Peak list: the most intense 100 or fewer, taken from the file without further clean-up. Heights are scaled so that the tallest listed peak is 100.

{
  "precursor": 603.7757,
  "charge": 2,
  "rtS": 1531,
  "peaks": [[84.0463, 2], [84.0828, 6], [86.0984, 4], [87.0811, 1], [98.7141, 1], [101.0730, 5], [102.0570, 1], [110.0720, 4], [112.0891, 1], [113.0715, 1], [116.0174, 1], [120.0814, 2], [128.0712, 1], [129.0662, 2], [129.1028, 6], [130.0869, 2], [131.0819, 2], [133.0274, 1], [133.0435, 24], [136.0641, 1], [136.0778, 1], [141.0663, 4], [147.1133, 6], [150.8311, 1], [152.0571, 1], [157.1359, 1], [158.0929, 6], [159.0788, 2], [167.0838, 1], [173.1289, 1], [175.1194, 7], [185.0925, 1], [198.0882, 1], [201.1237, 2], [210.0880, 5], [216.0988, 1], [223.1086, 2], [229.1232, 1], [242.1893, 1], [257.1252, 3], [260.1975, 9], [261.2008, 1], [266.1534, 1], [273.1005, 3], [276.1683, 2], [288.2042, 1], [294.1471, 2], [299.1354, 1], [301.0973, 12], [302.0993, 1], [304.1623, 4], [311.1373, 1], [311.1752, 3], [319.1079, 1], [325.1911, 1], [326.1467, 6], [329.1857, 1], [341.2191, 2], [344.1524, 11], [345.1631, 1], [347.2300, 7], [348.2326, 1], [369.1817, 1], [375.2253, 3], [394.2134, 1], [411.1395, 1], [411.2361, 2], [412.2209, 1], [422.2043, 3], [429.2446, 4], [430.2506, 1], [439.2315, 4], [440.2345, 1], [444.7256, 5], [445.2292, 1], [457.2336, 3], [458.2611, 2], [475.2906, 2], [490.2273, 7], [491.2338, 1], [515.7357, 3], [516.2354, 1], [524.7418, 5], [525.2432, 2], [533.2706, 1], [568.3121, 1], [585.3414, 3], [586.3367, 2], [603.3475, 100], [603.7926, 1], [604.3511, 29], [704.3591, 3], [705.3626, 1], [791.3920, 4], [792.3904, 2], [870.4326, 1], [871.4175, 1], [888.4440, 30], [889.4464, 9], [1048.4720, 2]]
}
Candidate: GTC[Carbamidomethyl]PSTLGEER
Confidence in the match: 99%
Modifications: carbamidomethylation on C3
Monoisotopic mass: 1205.5347 Da
Intensity explained: 34%
From protein: Probable thioesterase PNKD (PNKD, Q8N490)
Position in protein: 327-337
Neutral mass: 1205.537 Da
Order taken from the database: G1-T2, T6-L7, G8-E9
Assigned peaks: 86.0984 (imm. L/I) | 131.0819 (a2) | 133.0435 (imm. C(cam)) | 141.0663 (b2-H2O) | 158.0929 (y1-NH3) | 159.0788 (b2) | 175.1194 (y1) | 301.0973 (b3-H2O) | 302.0993 (b3-H2O 13C) | 304.1623 (y2) | 319.1079 (b3) | 444.7256 (y8²⁺) | 445.2292 (y8²⁺ 13C) | 490.2273 (y4) | 491.2338 (y4 13C) | 515.7357 (y9-H2O²⁺) | 516.2354 (y9-H2O²⁺ 13C) | 524.7418 (y9²⁺) | 525.2432 (y9²⁺ 13C) | 704.3591 (y6) | 705.3626 (y6 13C) | 791.3920 (y7) | 792.3904 (y7 13C) | 870.4326 (y8-H2O) | 871.4175 (y8-NH3) | 888.4440 (y8) | 889.4464 (y8 13C) | 1048.4720 (y9)

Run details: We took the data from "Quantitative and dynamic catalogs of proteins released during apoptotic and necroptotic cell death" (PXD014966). The sample was obtained from Homo sapiens. The study maps proteins released by human myeloid cells undergoing TNF-induced apoptosis or necroptosis using label-free proteomics in time-course experiments. These runs are total proteomes of cells treated with vehicle, a caspase inhibitor, or TNF plus a SMAC mimetic for 1 to 7 hours. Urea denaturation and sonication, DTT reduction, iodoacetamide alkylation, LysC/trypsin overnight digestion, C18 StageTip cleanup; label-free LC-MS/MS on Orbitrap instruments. Sample conditions: time: 7 h; method: label-free. The peptides result from digestion with trypsin. Note that fragmentation was by HCD.